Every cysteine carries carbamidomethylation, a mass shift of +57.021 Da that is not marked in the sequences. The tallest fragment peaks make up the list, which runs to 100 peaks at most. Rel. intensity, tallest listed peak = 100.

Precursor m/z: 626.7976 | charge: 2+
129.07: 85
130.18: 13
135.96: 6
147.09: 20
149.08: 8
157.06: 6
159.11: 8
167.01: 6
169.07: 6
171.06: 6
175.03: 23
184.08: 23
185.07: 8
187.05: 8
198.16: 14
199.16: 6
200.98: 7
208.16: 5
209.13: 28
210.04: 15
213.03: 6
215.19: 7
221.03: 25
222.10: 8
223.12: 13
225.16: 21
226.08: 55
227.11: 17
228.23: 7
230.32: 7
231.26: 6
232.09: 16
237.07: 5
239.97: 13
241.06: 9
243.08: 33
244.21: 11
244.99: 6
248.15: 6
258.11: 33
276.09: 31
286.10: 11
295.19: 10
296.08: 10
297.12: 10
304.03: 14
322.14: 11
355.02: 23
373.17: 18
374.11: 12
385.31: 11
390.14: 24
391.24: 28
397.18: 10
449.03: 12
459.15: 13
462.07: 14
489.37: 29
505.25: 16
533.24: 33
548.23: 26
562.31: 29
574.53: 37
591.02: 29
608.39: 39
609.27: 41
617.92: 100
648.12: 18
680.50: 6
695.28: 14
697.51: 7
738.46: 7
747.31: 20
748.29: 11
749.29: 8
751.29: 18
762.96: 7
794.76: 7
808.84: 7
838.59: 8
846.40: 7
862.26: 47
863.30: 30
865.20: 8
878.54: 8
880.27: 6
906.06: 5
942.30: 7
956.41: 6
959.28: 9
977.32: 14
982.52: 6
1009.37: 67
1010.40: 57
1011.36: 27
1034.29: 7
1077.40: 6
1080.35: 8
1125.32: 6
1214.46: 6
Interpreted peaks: [(147.09, "y1"), (373.17, "y3"), (533.24, "y4"), (880.27, "b7"), (129.07, "y1-H2O"), (258.11, "b2-H2O"), (862.26, "b7-H2O"), (248.15, "a2"), (276.09, "y2 or b2"), (489.37, "y8^2 or b8^2"), (959.28, "b8-H2O or y8-H2O"), (977.32, "y8 or b8"), (617.92, "p-H2O^2")]
Ranked matches:
* KFVESECPEK | 0.98
PTMs: only the fixed ones
Formula: C54H85N13O19S
Cleavages seen: 3 of 9
Source protein: Dynein axonemal heavy chain 9 (DNAH9, Q9NYC9)
Protein positions: 3826-3835
Order not fixed by the main ion series: K1-E6, P8-E9

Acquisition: The sample was taken from Homo sapiens. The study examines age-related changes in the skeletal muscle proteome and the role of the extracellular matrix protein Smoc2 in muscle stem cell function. The enzyme used for digestion was trypsin. Acquisition was done on Orbitrap Fusion Lumos. Fragment m/z values are accurate only to about 0.5.